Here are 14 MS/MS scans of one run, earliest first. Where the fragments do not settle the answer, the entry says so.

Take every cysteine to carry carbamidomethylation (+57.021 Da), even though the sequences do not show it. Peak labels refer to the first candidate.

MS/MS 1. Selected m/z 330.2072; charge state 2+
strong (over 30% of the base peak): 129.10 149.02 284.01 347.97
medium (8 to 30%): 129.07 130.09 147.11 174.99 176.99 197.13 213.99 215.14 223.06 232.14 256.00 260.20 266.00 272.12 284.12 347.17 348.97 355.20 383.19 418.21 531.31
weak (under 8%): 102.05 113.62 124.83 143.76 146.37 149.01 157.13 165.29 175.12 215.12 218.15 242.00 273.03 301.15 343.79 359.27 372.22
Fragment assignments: nothing assigned
Best hit: no confident match

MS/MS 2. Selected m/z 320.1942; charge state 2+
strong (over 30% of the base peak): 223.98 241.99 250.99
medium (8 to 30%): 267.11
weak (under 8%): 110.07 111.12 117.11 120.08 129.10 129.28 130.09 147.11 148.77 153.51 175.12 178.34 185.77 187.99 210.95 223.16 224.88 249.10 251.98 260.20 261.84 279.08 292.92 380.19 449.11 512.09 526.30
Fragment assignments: nothing assigned
Best hit: none found

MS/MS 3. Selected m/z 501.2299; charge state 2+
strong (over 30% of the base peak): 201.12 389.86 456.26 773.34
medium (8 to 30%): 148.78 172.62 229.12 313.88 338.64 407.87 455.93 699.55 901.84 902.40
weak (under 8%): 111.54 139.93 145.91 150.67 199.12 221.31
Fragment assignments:
201.12	a2
229.12	b2
456.26	y4
773.34	y7
902.40	y8
Best hit: VESDDPPSR
Conf.: 0.75
Could also be: none

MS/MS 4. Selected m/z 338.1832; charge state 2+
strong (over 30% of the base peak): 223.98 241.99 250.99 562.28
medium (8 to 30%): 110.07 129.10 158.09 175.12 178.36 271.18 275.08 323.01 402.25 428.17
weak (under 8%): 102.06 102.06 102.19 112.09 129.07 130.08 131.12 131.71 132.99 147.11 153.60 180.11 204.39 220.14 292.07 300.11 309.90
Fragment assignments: nothing assigned
Best hit: unidentified

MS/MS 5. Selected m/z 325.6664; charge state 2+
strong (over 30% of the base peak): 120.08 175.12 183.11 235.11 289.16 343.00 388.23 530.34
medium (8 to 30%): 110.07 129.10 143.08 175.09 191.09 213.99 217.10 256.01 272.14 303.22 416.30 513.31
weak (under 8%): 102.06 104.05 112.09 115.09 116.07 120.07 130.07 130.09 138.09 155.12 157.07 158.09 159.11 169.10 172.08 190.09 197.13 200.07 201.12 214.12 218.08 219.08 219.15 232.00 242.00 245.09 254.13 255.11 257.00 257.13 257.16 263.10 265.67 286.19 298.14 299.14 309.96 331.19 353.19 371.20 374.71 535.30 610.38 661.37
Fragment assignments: nothing assigned
Best hit: no reliable match

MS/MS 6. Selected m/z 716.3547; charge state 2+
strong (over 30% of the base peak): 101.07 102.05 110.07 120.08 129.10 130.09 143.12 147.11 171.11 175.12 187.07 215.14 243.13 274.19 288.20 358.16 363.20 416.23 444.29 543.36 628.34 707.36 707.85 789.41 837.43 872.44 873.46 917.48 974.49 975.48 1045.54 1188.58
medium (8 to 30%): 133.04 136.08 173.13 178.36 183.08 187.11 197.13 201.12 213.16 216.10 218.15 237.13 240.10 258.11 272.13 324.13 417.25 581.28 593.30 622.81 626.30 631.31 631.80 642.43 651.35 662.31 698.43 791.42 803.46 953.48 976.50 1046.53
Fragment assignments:
101.07	Q immonium
102.05	E immonium
110.07	H immonium
120.08	F immonium
129.10	y1-H2O
130.09	y1-NH3
143.12	a2
147.11	y1
171.11	b2
201.12	y2-NH3
218.15	y2
651.35	y6
837.43	y7
974.49	y8
Best hit: VATGEHWFGTQAK
Conf.: 0.85
Could also be: none
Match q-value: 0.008 | Source protein: SohB protein, peptidase U7 family (VC_1060, Q9KT45) | Protein's organism: Vibrio cholerae

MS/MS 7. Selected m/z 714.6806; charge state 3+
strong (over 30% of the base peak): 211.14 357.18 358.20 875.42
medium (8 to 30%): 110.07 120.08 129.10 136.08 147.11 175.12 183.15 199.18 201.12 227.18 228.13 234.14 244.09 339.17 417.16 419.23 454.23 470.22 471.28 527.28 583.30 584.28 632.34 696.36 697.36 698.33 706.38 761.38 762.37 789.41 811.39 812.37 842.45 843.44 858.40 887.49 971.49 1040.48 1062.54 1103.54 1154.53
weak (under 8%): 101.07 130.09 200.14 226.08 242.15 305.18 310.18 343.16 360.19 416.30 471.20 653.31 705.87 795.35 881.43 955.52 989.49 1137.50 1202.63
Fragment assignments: nothing assigned
Best hit: no peptide assigned
Part of the spectrum fits: FNHAINNLDNINENVNASK (3+), giving y1 147.11, y2 234.14, y3 305.18, y4 419.23, b4 470.22, b5 583.30, y6 632.34, y7 761.38, b7 811.39, y8 875.42

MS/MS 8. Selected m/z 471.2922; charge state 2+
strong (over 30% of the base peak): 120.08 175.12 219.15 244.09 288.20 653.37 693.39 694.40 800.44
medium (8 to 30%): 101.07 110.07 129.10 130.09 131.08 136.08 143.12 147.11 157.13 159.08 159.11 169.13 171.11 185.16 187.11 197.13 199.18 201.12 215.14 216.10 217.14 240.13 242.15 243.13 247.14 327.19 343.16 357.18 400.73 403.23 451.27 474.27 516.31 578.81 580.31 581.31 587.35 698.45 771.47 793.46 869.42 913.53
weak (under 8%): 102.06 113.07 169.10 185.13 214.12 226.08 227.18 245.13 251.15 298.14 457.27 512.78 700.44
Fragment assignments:
102.06	E immonium
143.12	a2
171.11	b2
175.12	y1
242.15	b3
474.27	y4
587.35	y5
700.44	y6
771.47	y7
Best hit: GLALLGLER
Conf.: 0.85
Could also be: none
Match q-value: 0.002 | Source protein: ATP-dependent transcriptional regulator (VC_A0051, Q9KNB4) | Protein's organism: Vibrio cholerae

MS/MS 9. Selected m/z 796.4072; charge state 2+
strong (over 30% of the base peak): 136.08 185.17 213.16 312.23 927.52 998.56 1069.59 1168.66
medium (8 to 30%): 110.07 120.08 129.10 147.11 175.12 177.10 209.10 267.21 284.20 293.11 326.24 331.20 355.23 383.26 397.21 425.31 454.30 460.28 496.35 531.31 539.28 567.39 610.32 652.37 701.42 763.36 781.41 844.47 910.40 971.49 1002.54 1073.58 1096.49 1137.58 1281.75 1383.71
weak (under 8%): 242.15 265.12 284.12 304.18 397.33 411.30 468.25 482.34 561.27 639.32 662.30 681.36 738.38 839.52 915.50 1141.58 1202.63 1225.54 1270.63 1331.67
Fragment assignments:
110.07	H immonium
120.08	F immonium
136.08	Y immonium
175.12	y1
209.10	b2
304.18	b3-H2O
763.36	b7-H2O
971.49	y8
1141.58	y10
1270.63	y11
1383.71	y12
Best hit: HALEGICAYFAALR
Conf.: 0.80
Could also be: none
Looks chimeric with: VLVLVAAPEGIAALEK (2+), giving y1 147.11, b2 213.16, b3 312.23, b4 425.31, y4 460.28, y5 531.31, y7 701.42, y9 927.52, y10 998.56, y11 1069.59, y12 1168.66, y13 1281.75

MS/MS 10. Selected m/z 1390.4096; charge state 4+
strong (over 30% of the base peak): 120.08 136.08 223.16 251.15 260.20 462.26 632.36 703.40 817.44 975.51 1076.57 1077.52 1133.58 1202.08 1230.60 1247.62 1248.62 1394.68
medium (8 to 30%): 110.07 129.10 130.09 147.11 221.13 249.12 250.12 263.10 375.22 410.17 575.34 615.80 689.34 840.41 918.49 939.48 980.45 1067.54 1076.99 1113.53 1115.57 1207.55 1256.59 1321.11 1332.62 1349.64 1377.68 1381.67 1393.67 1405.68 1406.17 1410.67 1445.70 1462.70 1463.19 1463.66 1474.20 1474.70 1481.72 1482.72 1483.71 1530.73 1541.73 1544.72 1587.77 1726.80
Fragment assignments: nothing assigned
Best hit: no peptide assigned

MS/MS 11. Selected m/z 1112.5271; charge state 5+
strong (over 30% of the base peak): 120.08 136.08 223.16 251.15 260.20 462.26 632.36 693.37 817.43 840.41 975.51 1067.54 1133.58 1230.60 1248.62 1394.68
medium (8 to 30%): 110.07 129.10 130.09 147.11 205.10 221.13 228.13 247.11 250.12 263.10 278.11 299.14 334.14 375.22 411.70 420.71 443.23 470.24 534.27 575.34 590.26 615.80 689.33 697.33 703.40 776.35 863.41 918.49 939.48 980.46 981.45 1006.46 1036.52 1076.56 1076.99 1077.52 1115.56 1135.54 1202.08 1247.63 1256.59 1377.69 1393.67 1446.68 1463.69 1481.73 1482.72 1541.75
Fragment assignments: nothing assigned
Best hit: unassigned

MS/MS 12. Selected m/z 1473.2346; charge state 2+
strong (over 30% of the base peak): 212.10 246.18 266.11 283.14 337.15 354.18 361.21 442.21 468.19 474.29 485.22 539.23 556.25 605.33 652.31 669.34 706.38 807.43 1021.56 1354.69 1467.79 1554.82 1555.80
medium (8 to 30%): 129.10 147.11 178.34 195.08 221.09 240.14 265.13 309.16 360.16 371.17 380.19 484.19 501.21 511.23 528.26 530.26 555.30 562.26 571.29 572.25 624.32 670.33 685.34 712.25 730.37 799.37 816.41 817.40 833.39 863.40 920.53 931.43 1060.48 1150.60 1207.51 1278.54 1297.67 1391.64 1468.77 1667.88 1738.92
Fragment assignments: nothing assigned
Best hit: not identified

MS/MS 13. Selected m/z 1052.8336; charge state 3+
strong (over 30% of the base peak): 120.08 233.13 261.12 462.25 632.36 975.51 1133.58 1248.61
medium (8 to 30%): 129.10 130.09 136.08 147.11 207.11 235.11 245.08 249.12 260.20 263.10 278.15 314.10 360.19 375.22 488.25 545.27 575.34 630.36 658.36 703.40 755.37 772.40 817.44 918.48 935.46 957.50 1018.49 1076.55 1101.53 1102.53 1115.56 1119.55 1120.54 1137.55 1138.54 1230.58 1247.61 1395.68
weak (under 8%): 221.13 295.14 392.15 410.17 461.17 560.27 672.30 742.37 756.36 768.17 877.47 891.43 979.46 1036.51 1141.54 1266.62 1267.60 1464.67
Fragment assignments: nothing assigned
Best hit: none found

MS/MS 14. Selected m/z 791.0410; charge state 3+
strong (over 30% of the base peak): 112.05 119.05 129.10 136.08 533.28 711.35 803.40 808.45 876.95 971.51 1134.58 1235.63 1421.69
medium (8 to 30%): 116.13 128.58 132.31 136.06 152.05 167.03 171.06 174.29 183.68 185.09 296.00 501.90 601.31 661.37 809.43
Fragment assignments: nothing assigned
Best hit: none found
Part of the spectrum fits: ETSADNFAIDATYYFKPNFR (3+), giving y4 533.28, y5 661.37, y6 808.45, y7 971.51, y8 1134.58, y11 1421.69

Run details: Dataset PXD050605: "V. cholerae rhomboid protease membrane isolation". Sample species: Vibrio cholerae O1 biovar El Tor str. N16961. Membrane fractions of Vibrio cholerae wild type, a glpG deletion mutant and an rssP insertion mutant were compared by label-free proteomics. The aim was to find proteins that need the rhomboid proteases GlpG or RssP for membrane localization. The sample: strain: N16961; material: membrane fraction; fraction: gel band 10. Protease used: trypsin. Run on Orbitrap Fusion Lumos.